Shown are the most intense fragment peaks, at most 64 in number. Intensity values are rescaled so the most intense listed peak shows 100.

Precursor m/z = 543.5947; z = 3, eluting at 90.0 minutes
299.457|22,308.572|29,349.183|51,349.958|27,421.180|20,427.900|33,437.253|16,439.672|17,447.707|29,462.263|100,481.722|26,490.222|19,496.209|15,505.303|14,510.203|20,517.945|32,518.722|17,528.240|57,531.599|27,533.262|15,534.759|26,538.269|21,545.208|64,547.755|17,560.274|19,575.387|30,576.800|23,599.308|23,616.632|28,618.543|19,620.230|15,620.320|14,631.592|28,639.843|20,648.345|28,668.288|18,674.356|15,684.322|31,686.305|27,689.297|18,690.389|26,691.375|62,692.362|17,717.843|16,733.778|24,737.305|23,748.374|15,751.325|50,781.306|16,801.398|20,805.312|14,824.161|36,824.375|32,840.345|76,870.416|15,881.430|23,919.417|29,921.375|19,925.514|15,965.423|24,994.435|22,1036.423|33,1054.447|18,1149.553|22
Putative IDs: unidentified

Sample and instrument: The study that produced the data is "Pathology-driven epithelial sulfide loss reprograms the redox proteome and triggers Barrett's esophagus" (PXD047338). Sample origin: Homo sapiens. Digestion enzyme: trypsin. Acquired on timsTOF Pro 2.